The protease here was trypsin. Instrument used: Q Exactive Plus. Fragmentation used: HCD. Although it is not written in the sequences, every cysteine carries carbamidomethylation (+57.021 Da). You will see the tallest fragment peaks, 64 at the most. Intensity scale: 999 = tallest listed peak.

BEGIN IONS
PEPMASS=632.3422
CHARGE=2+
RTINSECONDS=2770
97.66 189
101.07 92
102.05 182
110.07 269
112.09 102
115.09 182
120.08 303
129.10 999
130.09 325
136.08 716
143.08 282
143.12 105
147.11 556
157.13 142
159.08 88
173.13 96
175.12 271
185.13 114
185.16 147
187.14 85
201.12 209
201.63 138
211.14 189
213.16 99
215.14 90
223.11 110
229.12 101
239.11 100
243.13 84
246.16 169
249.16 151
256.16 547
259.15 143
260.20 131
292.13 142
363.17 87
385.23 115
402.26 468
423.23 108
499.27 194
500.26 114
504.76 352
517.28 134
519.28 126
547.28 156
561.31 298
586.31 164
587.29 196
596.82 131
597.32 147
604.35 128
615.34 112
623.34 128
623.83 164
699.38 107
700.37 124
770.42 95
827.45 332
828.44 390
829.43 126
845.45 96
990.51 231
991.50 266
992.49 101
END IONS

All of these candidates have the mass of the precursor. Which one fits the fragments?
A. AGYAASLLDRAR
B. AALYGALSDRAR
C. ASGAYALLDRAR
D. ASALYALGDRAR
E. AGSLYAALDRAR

B, which is AALYGALSDRAR. Ion types: b and y; matched: 7 for A, 12 for B, 6 for C, 6 for D and 5 for E.

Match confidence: secure, 99%
Annotated peaks:
| m/z | ion |
|---|---|
| 112.09 | R-NH3 immonium |
| 115.09 | a2 |
| 136.08 | Y immonium |
| 143.08 | b2 |
| 157.13 | int(AL-CO) |
| 173.13 | int(LS-CO) |
| 175.12 | y1 |
| 185.13 | int(AL) |
| 201.12 | int(LS) |
| 246.16 | y2 |
| 256.16 | b3 |
| 292.13 | int(YGA) |
| 385.23 | y3-NH3 |
| 402.26 | y3 |
| 423.23 | y8++ |
| 499.27 | y4-H2O |
| 500.26 | y4-NH3 |
| 504.76 | y9++ |
| 517.28 | y4 |
| 547.28 | b6 |
| 561.31 | y10++ |
| 586.31 | y5-H2O |
| 587.29 | y5-NH3 |
| 596.82 | y11++ |
| 597.32 | y11++ isotope |
| 623.34 | parent-H2O++ |
| 623.83 | parent-NH3++ |
| 699.38 | y6-H2O |
| 700.37 | y6-NH3 |
| 770.42 | y7-H2O |
| 827.45 | y8-H2O |
| 845.45 | y8 |
| 990.51 | y9-H2O |
| 991.50 | y9-NH3 |